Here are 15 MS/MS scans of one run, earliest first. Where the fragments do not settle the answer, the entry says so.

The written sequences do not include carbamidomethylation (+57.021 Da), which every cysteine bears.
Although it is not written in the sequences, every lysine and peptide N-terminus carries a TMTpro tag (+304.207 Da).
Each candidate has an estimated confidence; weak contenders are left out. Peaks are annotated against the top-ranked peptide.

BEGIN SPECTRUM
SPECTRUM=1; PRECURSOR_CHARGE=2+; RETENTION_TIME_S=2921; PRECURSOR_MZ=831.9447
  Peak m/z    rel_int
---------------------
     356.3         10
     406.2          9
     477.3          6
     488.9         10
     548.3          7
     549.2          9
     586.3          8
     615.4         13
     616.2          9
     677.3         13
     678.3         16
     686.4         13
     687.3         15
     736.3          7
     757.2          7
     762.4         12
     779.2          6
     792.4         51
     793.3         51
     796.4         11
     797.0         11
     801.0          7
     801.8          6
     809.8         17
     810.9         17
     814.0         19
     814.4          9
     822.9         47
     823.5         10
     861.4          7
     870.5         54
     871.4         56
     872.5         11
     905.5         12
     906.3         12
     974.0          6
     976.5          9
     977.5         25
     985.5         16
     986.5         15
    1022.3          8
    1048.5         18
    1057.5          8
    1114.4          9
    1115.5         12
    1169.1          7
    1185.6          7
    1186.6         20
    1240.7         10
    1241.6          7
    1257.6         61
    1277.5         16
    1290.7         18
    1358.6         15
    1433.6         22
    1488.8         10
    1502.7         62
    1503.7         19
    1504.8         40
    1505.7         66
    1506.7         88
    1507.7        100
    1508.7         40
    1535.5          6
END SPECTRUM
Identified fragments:
615.4 y7
686.4 y8 +A
757.2 y9 +A
870.5 y10 +L
985.5 y11 +D
1114.4 y12 +E
1185.6 y13 +A
406.2 b1 +T
477.3 b2 +A
548.3 b3 +A
677.3 b4 +E
792.4 b5 +D
905.5 b6 +L
976.5 b7 +A
356.3 y3-NH3
822.9 precursor-H2O(2+)
Possible sequences: {"TAAEDLAAGGGAPTR selected as M+1": 0.99}
Mods: only the fixed ones
Share of listed intensity explained: 21%
Organism: Streptomyces formicae

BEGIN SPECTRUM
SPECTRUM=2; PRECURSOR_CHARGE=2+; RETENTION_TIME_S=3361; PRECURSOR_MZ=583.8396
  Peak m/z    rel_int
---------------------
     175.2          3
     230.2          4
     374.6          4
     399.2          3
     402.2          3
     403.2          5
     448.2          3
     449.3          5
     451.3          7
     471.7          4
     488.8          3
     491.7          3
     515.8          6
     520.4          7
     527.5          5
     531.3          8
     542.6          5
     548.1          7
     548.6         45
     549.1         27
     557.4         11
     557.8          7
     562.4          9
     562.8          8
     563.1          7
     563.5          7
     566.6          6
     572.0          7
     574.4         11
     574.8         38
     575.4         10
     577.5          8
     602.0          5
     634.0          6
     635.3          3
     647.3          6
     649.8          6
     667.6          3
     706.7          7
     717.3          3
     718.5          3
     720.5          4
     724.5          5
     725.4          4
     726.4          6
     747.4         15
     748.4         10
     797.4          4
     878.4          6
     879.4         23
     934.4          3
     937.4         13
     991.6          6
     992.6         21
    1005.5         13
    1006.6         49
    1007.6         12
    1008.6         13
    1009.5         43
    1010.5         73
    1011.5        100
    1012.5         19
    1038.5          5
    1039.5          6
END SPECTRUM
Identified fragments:
175.2 y1 +R
449.3 b2 +GS
520.4 b3 +A
577.5 b4 +G
747.4 b6 +GI
878.4 b7 +M
991.6 b8 +I
574.8 precursor-H2O(2+)
Possible sequences: {"GSAGGIMIR selected as M+1": 0.80}

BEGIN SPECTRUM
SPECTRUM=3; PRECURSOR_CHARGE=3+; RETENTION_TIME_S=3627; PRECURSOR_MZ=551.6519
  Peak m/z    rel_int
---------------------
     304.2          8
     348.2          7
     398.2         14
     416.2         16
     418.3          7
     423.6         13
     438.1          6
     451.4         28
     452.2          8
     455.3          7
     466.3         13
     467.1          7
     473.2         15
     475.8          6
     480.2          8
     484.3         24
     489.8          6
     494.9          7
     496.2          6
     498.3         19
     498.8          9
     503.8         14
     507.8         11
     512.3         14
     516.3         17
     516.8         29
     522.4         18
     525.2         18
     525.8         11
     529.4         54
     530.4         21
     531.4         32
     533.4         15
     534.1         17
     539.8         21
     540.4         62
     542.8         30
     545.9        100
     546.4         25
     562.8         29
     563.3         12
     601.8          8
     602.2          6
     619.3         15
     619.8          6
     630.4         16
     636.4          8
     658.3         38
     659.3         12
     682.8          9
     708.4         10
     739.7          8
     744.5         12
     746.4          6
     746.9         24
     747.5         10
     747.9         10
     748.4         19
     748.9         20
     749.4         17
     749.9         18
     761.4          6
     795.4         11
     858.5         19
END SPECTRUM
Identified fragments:
416.2 y4
529.4 y5 +L
658.3 y6 +E
795.4 y7 +H
455.3 y8(2+) +N
418.3 b1 +L
531.4 b2 +L
630.4 b3 +V
744.5 b4 +N
858.5 b5 +N
498.3 b6(2+) +H
562.8 b7(2+) +E
619.3 b8(2+) +L
398.2 y7(2+) or y4-H2O
512.3 y9(2+) or y5-NH3
545.9 precursor-H2O(3+)
530.4 y5 M+1
659.3 y6 M+1
Possible sequences: {"LLVNNHELSGPR": 0.99}
Mods: only the fixed ones
Mass error: +0.5 ppm
Share of listed intensity explained: 40%
Organism: Streptomyces formicae

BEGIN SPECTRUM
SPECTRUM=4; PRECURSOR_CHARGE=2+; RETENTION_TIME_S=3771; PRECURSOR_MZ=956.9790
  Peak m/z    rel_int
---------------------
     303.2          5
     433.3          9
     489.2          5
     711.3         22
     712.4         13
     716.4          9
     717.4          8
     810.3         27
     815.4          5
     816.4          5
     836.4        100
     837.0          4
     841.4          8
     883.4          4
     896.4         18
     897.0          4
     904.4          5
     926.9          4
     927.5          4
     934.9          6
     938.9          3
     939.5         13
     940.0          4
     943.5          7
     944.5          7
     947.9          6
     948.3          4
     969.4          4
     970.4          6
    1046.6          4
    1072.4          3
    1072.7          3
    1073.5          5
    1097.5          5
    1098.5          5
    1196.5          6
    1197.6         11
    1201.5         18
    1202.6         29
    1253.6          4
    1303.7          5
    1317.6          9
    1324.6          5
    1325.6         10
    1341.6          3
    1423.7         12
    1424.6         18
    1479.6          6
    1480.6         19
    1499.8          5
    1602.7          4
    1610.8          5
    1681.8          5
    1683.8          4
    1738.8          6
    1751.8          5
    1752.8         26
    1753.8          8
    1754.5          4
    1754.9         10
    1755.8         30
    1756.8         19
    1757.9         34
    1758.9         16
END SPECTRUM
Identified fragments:
303.2 y2 +QR
489.2 y3 +W
716.4 y6 +GAV
815.4 y7 +V
943.5 y8 +Q
1072.4 y9 +E
1201.5 y10 +E
1479.6 y12 +YD
433.3 b1 +Q
711.3 b3 +YD
969.4 b5 +EE
1097.5 b6 +Q
1196.5 b7 +V
1253.6 b8 +G
1324.6 b9 +A
1423.7 b10 +V
712.4 b3 M+1
Possible sequences: {"QYDEEQVGAVWQR selected as M+1": 0.75, "QYDEEQ[Deamidated]VGAVWQR": 0.20}
Either deamidation, or the instrument picked a heavier isotope.
Organism: Streptomyces formicae

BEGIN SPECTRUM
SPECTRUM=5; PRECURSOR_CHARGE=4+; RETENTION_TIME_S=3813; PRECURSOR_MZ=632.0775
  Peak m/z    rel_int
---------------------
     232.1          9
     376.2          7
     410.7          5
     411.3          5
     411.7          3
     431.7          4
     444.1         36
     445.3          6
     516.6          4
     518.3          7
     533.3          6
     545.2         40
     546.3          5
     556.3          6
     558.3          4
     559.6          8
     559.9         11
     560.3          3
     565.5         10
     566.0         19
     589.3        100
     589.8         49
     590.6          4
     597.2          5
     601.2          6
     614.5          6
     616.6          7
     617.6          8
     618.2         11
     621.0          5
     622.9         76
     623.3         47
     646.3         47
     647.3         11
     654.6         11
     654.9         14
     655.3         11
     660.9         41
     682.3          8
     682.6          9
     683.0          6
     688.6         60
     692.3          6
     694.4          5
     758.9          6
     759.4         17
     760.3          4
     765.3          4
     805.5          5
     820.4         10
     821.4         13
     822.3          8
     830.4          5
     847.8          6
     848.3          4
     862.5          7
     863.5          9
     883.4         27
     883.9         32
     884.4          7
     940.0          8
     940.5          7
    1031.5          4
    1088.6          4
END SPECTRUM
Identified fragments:
232.1 y2 +GR
444.1 y4 +PD
545.2 y5 +T
646.3 y6 +T
759.4 y7 +L
830.4 y8 +A
847.8 b14(2+)
566.0 b14(3+)
883.9 b15(2+) +A
589.3 b15(3+)
376.2 a1
559.6 y11(2+) or b14-H2O(3+)
660.9 b10(2+) or b17(3+)
445.3 y4 M+1
546.3 y5 M+1
760.3 y7 M+1
Possible sequences: {"VWGHDGGIHGSSSLALTTPDGR selected as M+1": 0.90}
Mods: only the fixed ones
Share of listed intensity explained: 41%
Organism: Streptomyces formicae

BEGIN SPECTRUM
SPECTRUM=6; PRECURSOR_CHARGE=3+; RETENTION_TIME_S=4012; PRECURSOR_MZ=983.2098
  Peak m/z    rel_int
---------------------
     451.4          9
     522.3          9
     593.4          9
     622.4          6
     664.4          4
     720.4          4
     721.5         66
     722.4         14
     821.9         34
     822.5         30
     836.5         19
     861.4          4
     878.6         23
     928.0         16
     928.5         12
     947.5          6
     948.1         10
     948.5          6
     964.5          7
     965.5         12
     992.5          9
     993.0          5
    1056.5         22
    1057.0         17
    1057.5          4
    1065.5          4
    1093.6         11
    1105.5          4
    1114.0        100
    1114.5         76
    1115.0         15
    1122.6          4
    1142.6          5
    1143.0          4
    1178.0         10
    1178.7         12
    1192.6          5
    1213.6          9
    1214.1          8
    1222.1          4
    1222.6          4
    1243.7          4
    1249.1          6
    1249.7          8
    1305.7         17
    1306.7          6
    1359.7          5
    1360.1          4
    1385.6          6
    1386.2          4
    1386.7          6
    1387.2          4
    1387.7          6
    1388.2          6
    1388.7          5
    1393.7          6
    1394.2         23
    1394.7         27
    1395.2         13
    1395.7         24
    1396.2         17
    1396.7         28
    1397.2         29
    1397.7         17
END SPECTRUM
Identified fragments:
451.4 y1 +K
522.3 y2 +A
593.4 y3 +A
664.4 y4 +A
721.5 y5 +G
836.5 y6 +N[Deamidated]
964.5 y7 +Q
1093.6 y8 +E
1192.6 y9 +V
1305.7 y10 +I
1222.1 y20(2+)
861.4 b6
1243.7 b9 +RPE
622.4 b9(2+)
821.9 b12(2+) +HFD
878.6 b13(2+) +I
928.0 b14(2+) +V
992.5 b15(2+) +E
1056.5 b16(2+) +Q
1114.0 b17(2+) +N[Deamidated]
1142.6 b18(2+) +G
1178.0 b19(2+) +A
1249.1 b21(2+) +AA
947.5 y7-NH3
722.4 y5 M+1
1306.7 y10 M+1
Possible sequences: {"TVTVGVRPEHFDIVEQN[Deamidated]GAAAK": 0.99}
Mods: deamidation on N17
Mass error: +0.5 ppm
Share of listed intensity explained: 47%
Organism: Streptomyces formicae

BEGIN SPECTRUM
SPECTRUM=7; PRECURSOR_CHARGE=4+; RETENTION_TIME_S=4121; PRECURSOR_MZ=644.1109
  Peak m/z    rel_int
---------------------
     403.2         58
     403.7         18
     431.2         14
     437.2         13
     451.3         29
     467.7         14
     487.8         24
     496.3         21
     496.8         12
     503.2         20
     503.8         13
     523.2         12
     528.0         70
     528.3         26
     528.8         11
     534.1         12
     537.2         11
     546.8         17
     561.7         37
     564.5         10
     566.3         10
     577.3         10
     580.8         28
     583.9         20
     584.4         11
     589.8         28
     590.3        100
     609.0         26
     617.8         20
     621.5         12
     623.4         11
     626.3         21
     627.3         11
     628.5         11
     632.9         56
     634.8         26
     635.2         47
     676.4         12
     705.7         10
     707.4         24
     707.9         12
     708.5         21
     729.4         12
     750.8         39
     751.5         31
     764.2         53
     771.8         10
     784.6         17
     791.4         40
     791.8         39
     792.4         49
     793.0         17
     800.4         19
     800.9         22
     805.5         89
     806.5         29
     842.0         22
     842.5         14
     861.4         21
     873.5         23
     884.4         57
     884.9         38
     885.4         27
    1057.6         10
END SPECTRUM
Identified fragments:
451.3 y1 +K
564.5 y2 +L
621.5 y3 +G
805.5 y5 +PS
403.2 y5(2+)
784.6 y9(2+)
546.8 b8(2+)
791.4 b10(2+) +GK
884.4 b11(2+) +W
806.5 y5 M+1
Possible sequences: {"DVDANDASGKWPSGLK selected as M+1": 0.99}
Mods: only the fixed ones
Share of listed intensity explained: 22%
Organism: Streptomyces formicae

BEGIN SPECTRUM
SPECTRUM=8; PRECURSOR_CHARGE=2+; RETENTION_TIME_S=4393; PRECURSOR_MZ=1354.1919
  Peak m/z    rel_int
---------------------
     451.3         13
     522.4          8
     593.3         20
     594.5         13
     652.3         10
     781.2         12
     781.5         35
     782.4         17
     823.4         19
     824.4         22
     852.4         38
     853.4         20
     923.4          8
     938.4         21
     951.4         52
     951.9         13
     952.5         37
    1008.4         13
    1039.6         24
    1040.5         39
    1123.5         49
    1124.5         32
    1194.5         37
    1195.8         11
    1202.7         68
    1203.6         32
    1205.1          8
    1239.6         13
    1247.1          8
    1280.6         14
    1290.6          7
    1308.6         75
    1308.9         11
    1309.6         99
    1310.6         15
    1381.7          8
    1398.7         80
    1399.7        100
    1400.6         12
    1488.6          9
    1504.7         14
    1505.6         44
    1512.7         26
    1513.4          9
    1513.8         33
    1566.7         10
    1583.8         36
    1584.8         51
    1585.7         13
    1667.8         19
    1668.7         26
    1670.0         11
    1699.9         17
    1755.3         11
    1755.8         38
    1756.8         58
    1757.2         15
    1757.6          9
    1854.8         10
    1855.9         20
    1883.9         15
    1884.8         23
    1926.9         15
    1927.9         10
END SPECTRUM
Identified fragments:
451.3 y1 +K
522.4 y2 +A
593.3 y3 +A
823.4 y5 +TE
938.4 y6 +D
1039.6 y7 +T
1202.7 y8 +Y
1398.7 y10 +PV
1512.7 y11 +N
1583.8 y12 +A
1755.8 y14 +GD
1854.8 y15 +V
652.3 b3 +EFA
781.5 b4 +E
852.4 b5 +A
951.4 b6 +V
1008.4 b7 +G
1123.5 b8 +D
1194.5 b9 +A
1308.6 b10 +N
1504.7 b12 +PV
1667.8 b13 +Y
1883.9 b15 +TD
1381.7 y10-NH3
1290.6 b10-H2O
824.4 a5
923.4 a6
1280.6 a10
1855.9 a15
782.4 b4 M+1
853.4 b5 M+1
1124.5 b8 M+1
1203.6 y8 M+1
Possible sequences: {"EFAEAVGDANPVYTDTEAAK selected as M+1": 0.98}
Mods: only the fixed ones
Share of listed intensity explained: 54%
Organism: Streptomyces formicae

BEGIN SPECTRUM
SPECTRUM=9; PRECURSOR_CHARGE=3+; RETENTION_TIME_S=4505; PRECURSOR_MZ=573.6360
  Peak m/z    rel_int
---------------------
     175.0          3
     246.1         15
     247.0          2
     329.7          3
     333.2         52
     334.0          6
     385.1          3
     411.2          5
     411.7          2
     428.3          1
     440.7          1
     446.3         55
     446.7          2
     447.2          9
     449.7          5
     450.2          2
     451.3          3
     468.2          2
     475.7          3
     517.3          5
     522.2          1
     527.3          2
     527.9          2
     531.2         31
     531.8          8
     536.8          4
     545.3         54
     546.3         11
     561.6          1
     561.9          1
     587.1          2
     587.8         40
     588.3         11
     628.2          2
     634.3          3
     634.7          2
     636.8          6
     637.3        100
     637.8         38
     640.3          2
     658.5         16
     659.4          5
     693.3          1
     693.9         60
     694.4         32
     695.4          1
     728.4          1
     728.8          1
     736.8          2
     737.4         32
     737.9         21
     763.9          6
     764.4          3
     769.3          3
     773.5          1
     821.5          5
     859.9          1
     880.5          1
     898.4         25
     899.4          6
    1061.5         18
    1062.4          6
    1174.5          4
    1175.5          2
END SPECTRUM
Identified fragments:
175.0 y1 +R
246.1 y2 +A
333.2 y3 +S
446.3 y4 +L
545.3 y5 +V
658.5 y6 +L
329.7 y6(2+)
821.5 y7 +Y
411.2 y7(2+)
475.7 y8(2+) +E
640.3 b3 +YN[Deamidated]G
769.3 b4 +E
898.4 b5 +E
449.7 b5(2+)
1061.5 b6 +Y
531.2 b6(2+)
1174.5 b7 +L
587.8 b7(2+)
637.3 b8(2+) +V
693.9 b9(2+) +L
737.4 b10(2+) +S
763.9 b11-H2O(2+)
546.3 y5 M+1
659.4 y6 M+1
899.4 b5 M+1
1062.4 b6 M+1
1175.5 b7 M+1
Possible sequences: {"YN[Deamidated]GEEYLVLSAR": 0.95}
Mods: deamidation on N2
Mass error: +0.8 ppm
Share of listed intensity explained: 75%
Organism: Streptomyces formicae

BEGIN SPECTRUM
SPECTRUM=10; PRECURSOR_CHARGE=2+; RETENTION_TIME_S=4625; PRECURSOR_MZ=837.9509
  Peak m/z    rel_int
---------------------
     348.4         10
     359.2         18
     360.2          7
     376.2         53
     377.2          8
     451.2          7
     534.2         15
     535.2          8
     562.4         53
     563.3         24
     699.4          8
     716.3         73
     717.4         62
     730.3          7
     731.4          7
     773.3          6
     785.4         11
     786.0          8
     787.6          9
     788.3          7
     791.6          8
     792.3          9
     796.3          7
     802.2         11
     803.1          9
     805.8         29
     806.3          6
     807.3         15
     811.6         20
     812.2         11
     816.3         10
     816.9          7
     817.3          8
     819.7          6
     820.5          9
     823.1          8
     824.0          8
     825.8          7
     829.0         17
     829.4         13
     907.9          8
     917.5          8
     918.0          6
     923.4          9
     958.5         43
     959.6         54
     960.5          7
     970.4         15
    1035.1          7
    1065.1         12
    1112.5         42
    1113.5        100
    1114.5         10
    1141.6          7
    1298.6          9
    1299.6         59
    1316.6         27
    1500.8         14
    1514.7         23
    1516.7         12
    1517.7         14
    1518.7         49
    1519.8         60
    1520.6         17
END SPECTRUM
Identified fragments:
359.2 y3 +ALR
716.3 y7
1112.5 y11
1298.6 y12 +W
376.2 b1 +A
562.4 b2 +W
730.3 b4 +PA
958.5 b6 +LD
699.4 y7-NH3
348.4 a1
534.2 a2
829.4 precursor-NH3(2+)
377.2 b1 M+1
563.3 b2 M+1
Possible sequences: {"AWPALDGANDALR selected as M+1": 0.40, "AWPALDGAN[Deamidated]DALR": 0.10}
Either deamidation, or the instrument picked a heavier isotope.

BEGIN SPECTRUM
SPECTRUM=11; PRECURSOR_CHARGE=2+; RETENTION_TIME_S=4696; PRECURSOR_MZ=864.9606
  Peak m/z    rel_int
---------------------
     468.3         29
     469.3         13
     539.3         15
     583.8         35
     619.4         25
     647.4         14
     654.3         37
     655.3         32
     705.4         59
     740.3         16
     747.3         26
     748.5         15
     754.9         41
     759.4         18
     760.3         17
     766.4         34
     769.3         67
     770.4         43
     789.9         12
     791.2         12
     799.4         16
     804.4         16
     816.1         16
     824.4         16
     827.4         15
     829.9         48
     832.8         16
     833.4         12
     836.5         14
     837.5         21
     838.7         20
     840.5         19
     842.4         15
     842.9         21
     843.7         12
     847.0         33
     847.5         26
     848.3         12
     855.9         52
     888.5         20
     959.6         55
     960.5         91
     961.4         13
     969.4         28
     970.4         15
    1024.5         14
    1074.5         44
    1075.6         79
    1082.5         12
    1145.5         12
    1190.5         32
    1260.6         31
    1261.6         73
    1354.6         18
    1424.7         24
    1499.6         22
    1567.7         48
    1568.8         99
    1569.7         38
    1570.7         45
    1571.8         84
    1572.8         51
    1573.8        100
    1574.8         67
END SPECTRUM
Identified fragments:
759.4 y7
888.5 y8 +E
959.6 y9 +A
1074.5 y10 +D
1260.6 y12 +AD
468.3 b1 +Y
539.3 b2 +A
654.3 b3 +D
769.3 b4 +D
840.5 b5 +A
969.4 b6 +E
1082.5 b7 +I
770.4 b4 M+1
970.4 b6 M+1
Possible sequences: {"YADDAEITAVLSR selected as M+1": 0.99}
Mods: only the fixed ones
Share of listed intensity explained: 21%
Organism: Streptomyces formicae

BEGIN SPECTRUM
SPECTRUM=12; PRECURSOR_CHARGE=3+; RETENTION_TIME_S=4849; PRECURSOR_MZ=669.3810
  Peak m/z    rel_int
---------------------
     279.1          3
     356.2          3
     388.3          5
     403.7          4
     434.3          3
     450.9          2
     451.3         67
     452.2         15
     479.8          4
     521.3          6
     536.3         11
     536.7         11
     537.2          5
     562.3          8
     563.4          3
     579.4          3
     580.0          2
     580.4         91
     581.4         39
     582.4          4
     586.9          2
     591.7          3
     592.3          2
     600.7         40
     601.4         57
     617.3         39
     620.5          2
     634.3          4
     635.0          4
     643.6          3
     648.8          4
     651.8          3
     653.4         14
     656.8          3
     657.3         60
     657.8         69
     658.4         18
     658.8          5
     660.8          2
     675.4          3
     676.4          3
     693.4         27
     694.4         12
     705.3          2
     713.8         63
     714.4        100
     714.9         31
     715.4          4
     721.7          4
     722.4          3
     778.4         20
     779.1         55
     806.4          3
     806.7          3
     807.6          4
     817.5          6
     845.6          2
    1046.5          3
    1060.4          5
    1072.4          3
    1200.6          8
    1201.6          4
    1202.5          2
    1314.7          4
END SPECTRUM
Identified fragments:
451.3 y1 +K
580.4 y2 +E
693.4 y3 +L
521.3 b2 +ES
479.8 b7(2+)
536.3 b8(2+) +L
1200.6 b9 +E
600.7 b9(2+)
657.8 b10(2+) +L
714.4 b11(2+) +L
778.4 b12(2+) +E
562.3 y2-H2O
675.4 y3-H2O
676.4 y3-NH3
452.2 y1 M+1
581.4 y2 M+1
694.4 y3 M+1
1201.6 b9 M+1
Possible sequences: {"ESPPEGGLELLEK": 0.99}
Mods: only the fixed ones
Mass error: -0.8 ppm
Share of listed intensity explained: 53%
Organism: Streptomyces formicae

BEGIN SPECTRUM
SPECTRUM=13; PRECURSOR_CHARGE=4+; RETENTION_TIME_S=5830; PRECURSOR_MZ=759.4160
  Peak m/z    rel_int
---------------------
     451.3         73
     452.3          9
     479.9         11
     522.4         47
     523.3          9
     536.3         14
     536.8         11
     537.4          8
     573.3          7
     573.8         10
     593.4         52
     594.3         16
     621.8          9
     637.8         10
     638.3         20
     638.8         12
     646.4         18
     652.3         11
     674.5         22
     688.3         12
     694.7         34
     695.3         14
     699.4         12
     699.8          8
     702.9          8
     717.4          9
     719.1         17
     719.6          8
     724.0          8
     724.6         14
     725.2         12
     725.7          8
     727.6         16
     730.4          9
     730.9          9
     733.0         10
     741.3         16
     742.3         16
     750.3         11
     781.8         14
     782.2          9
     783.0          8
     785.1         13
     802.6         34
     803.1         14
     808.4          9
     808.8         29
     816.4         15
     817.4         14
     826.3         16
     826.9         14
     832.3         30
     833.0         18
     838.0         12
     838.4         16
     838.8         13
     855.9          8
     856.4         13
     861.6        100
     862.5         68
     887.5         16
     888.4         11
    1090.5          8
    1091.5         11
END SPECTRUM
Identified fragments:
451.3 y1 +K
522.4 y2 +A
593.4 y3 +A
861.6 b5
1090.5 b18-H2O(2+)
646.4 b3 or y4-H2O
452.3 y1 M+1
523.3 y2 M+1
594.3 y3 M+1
862.5 b5 M+1
Possible sequences: {"DLINTPPNDLDPEAFAAVATAAAK selected as M+1": 0.60, "FPAITQEGQAVFRWAVFEMAK": 0.15}
The fragments do not clearly separate these candidates.

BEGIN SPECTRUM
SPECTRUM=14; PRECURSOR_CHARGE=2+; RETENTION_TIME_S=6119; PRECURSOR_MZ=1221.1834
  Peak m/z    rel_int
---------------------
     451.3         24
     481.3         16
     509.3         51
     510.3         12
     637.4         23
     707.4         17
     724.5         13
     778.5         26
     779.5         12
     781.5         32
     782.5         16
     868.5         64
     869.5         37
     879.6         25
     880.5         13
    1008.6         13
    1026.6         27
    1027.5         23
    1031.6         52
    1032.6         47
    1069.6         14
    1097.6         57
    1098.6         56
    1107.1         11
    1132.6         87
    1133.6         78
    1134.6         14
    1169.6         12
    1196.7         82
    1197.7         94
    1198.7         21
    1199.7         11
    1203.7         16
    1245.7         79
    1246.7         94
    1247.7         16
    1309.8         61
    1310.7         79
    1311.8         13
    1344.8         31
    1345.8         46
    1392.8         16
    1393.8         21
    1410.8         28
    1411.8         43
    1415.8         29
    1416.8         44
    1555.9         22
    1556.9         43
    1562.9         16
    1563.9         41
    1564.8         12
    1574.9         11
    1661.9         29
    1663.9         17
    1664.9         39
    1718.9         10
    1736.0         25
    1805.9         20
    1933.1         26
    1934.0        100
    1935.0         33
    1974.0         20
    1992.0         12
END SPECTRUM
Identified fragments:
451.3 y1 +K
637.4 y2 +W
724.5 y3 +S
781.5 y4 +G
868.5 y5 +S
1031.6 y6 +Y
1132.6 y7 +T
1245.7 y8 +L
1344.8 y9 +V
1415.8 y10 +A
1562.9 y11 +F
1663.9 y12 +T
1933.1 y15 +PTA
509.3 b2 +GF
707.4 b4 +PT
778.5 b5 +A
879.6 b6 +T
1026.6 b7 +F
1097.6 b8 +A
1196.7 b9 +V
1309.8 b10 +L
1410.8 b11 +T
1008.6 b7-H2O
1392.8 b11-H2O
1555.9 b12-H2O
481.3 a2
510.3 b2 M+1
779.5 b5 M+1
782.5 y4 M+1
869.5 y5 M+1
880.5 b6 M+1
1133.6 y7 M+1
Possible sequences: {"GFPTATFAVLTYSGSWK": 0.90}
Mods: only the fixed ones
Mass error: +9.6 ppm
Share of listed intensity explained: 51%
Organism: Streptomyces formicae

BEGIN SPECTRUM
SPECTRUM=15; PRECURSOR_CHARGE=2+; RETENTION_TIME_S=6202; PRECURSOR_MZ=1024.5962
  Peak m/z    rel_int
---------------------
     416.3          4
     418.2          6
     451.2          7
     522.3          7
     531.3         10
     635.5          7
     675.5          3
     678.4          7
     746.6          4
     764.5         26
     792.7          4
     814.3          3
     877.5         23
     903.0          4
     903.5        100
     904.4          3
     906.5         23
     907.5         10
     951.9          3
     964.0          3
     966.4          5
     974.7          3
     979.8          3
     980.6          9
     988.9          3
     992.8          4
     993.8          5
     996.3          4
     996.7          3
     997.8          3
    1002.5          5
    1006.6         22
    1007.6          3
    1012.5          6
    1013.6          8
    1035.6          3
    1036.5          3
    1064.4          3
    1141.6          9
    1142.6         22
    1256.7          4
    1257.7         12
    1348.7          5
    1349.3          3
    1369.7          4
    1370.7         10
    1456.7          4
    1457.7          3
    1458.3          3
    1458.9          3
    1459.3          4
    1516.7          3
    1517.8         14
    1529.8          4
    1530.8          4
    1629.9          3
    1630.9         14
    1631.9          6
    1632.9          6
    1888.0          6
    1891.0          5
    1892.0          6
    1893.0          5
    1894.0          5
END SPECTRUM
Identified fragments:
416.3 y4
814.3 y8
1012.5 y10 +PT
1141.6 y11 +E
1256.7 y12 +D
1369.7 y13 +L
1516.7 y14 +F
1629.9 y15 +L
418.2 b1 +L
678.4 b3 +LF
906.5 b5 +LD
1035.6 b6 +E
1631.9 b12
531.3 b2 or y5
907.5 b5 M+1
1632.9 b12 M+1
Possible sequences: {"LLFLDEPTVALDVAAR selected as M+1": 0.90}
Mods: only the fixed ones
Share of listed intensity explained: 20%
Organism: Streptomyces formicae

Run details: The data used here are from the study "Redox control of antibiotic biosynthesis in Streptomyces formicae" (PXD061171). Sample species: Streptomyces formicae. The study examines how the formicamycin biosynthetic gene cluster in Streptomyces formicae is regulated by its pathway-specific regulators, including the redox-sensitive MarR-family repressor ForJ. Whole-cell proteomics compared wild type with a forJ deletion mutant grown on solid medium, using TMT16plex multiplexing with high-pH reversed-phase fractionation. Conditions of this sample: material: whole-cell biomass; medium: SFM agar; time: 5 days growth. enzyme=trypsin. Mass spectrometer: Orbitrap Eclipse. Fragmentation method: CID. Fragment tolerance: 0.5 m/z.